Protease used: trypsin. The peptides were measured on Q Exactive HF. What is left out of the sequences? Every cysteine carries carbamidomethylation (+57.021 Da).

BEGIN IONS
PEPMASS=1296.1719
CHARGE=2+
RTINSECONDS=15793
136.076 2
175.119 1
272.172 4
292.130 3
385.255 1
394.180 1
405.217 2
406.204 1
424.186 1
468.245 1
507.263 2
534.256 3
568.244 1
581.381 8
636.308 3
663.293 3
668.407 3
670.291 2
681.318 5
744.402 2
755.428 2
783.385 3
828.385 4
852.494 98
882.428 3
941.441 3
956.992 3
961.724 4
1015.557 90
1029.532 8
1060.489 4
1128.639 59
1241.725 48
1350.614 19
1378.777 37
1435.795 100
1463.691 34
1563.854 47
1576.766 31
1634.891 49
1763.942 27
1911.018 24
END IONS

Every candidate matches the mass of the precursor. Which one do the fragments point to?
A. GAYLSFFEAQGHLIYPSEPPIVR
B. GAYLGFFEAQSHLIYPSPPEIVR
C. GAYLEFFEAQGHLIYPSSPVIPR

Answer: C (GAYLEFFEAQGHLIYPSSPVIPR).

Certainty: 99%
Fragment annotation:
Y immonium 136.076
y(1) 175.119
y(2) 272.172
b(3) 292.130
y(3) 385.255
internal AQGH 394.180
b(4) 405.217
internal EFF 424.186
internal PSSPV 468.245
b(5) 534.256
y(5) 581.381
y(6) 668.407
b(6) 681.318
y(7) 755.428
b(7) 828.385
y(8) 852.494
y(9) 1015.557
y(18)++ 1029.532
y(10) 1128.639
y(11) 1241.725
b(12) 1350.614
y(12) 1378.777
y(13) 1435.795
b(13) 1463.691
y(14) 1563.854
b(14) 1576.766
y(15) 1634.891
y(16) 1763.942
y(17) 1911.018